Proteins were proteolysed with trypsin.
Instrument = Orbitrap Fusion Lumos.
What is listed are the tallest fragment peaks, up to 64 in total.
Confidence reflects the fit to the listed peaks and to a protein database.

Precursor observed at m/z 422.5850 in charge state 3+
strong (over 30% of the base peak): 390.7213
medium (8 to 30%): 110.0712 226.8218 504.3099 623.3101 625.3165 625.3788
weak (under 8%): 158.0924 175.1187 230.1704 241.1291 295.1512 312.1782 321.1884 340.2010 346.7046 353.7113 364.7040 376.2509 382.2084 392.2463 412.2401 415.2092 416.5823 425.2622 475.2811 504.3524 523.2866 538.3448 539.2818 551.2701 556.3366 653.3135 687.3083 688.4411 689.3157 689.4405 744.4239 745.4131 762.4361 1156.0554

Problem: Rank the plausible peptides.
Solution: [+304.2071]-AQHSLIHR [very strong]

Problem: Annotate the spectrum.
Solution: b2 (504.3099), y5 (625.3788), H immonium (110.0712), y1 (175.1187), b1 (376.2509), y4 (538.3448), b3++ (321.1884), y3 (425.2622), b4++ (364.7040), y1-NH3 (158.0924), y2 (312.1782), y6 (762.4361), precursor-H2O+++ (416.5823), y2-NH3 (295.1512), b5-H2O++ (412.2401), y6-NH3 (745.4131), y6-H2O (744.4239)